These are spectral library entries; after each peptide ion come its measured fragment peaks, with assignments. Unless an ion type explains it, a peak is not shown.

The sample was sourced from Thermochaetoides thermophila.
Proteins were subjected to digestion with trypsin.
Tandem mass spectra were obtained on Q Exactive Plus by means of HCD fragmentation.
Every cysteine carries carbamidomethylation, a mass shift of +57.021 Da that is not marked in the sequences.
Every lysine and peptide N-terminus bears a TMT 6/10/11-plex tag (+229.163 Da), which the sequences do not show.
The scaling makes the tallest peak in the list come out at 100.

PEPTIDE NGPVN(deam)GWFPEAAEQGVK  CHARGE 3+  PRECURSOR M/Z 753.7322
120.080 -- 42.0 [imm F]
159.091 -- 28.7 [imm W]
199.107 -- 18.9 [PE-28 internal]
201.086 -- 4.8 [EA internal]
227.102 -- 42.0 [PE internal]
230.170 -- 35.9 [cleaved tag]
240.097 -- 5.1 [EQ-18 internal]
258.108 -- 4.4 [EQ internal]
272.123 -- 4.5 [VN(deam)G internal]
298.139 -- 43.1 [PEA internal]
344.212 -- 7.8 [b1]
369.176 -- 26.3 [GPVN(deam) internal]
374.170 -- 5.1 [FPE internal]
376.275 -- 96.3 [y1]
401.232 -- 7.2 [b2]
475.343 -- 26.3 [y2]
498.218 -- 10.3 [PEAAE internal]
532.364 -- 92.0 [y3]
569.361 -- 8.1 [a4]
570.811 -- 5.7 [y9-17^2]
579.321 -- 13.5 [y9^2]
597.357 -- 34.5 [b4]
626.276 -- 5.6 [PEAAEQ internal]
642.410 -- 6.2 [y4-18]
643.397 -- 16.7 [y4-17]
660.423 -- 49.3 [y4]
712.382 -- 51.8 [b5]
741.408 -- 6.2 [a6]
769.403 -- 52.2 [b6]
771.456 -- 4.3 [y5-18]
789.466 -- 34.5 [y5]
860.503 -- 29.0 [y6]
927.488 -- 24.3 [a7]
931.543 -- 22.1 [y7]
955.481 -- 74.7 [b7]
1042.575 -- 4.6 [y8-18]
1060.583 -- 8.1 [y8]
1074.554 -- 28.4 [a8]
1084.541 -- 5.5 [b8-18]
1102.550 -- 100.0 [b8]
1157.634 -- 36.8 [y9]
1328.649 -- 5.2 [b10]
Match confidence: 99%

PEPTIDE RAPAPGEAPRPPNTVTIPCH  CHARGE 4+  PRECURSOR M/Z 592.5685
110.071 -- 37.5 [imm H]
133.043 -- 3.0 [imm C(cam)]
156.076 -- 100.0 [y1]
183.149 -- 9.7 [IP-28 internal]
211.144 -- 5.7 [IP internal]
230.095 -- 20.8 [PC-28 internal]
230.170 -- 6.6 [cleaved tag]
258.090 -- 16.2 [PC internal]
298.096 -- 5.1 [y2-18]
313.202 -- 3.5 [b4^2]
316.106 -- 15.6 [y2]
395.149 -- 3.2 [y3-18]
411.572 -- 3.8 [b10^3]
413.159 -- 47.1 [y3]
440.279 -- 4.6 [b2-17]
454.758 -- 8.4 [b7^2]
490.279 -- 7.6 [b8^2]
514.289 -- 3.1 [b13^3]
514.623 -- 3.4 [b13^3 13C]
547.972 -- 17.5 [b14^3]
580.994 -- 27.4 [b15^3]
614.676 -- 94.8 [b16^3]
625.397 -- 4.5 [b4]
652.375 -- 30.8 [b17^3]
738.067 -- 10.7 [b19^3]
762.417 -- 2.9 [b13-17^2]
770.929 -- 3.1 [b13^2]
812.939 -- 3.3 [b14-17^2]
813.445 -- 4.9 [b14-17^2 13C]
821.454 -- 8.3 [b14^2]
870.988 -- 13.1 [b15^2]
891.487 -- 2.7 [b7-17]
912.506 -- 38.4 [b16-18^2]
921.511 -- 52.6 [b16^2]
978.053 -- 26.4 [b17^2]
Match confidence: 99%

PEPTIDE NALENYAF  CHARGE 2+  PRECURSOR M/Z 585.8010
102.055 -- 1.2 [imm E]
120.081 -- 9.3 [imm F]
136.075 -- 58.4 [imm Y]
166.086 -- 14.8 [y1]
207.113 -- 2.0 [YA-28 internal]
226.082 -- 3.2 [EN-18 internal]
230.170 -- 4.7 [cleaved tag]
235.107 -- 1.6 [YA internal]
237.123 -- 7.1 [y2]
244.092 -- 3.0 [EN internal]
250.118 -- 3.1 [NY-28 internal]
278.112 -- 1.1 [NY internal]
344.212 -- 2.5 [b1]
387.254 -- 1.3 [a2]
415.249 -- 15.3 [b2]
500.339 -- 1.6 [a3]
528.333 -- 24.4 [b3]
629.382 -- 2.3 [a4]
657.375 -- 36.9 [b4]
743.424 -- 6.8 [a5]
753.407 -- 1.6 [b5-18]
754.396 -- 1.8 [b5-17]
771.419 -- 100.0 [b5]
906.485 -- 8.0 [a6]
934.480 -- 13.9 [b6]
988.492 -- 1.1 [b7-17]
1005.518 -- 2.7 [b7]
Match confidence: 99%